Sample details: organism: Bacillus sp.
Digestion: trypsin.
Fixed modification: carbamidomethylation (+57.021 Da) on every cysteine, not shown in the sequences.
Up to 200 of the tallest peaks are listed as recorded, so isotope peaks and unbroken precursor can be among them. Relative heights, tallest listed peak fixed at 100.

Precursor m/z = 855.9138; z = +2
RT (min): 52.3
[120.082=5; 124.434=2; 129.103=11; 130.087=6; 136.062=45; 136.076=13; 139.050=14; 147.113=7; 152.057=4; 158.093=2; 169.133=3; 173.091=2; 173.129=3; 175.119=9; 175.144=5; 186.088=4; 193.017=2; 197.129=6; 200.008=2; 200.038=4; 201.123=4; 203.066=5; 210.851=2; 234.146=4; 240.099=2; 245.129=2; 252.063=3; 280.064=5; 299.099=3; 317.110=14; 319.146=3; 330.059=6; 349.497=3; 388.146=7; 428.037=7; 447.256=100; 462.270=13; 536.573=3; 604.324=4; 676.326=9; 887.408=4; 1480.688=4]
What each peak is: 147.11: y1, 234.15: y2, 604.32: y5, 203.07: b2, 317.11: b3, 388.15: b4, 129.10: y1-H2O, 130.09: y1-NH3, 299.10: b3-H2O, 136.08: immonium Y
Assignment: SDNAYQEVSLEQLSK
Est. probability: 0.90
Mods: none
Elemental formula: C72H115N19O29
Calculated monoisotopic mass: 1709.8108 Da
Error: +1.3 ppm
Matched intensity: 21%
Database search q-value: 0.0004
Order not fixed by the main ion series: S1-D2, Y5-L10, E11-L13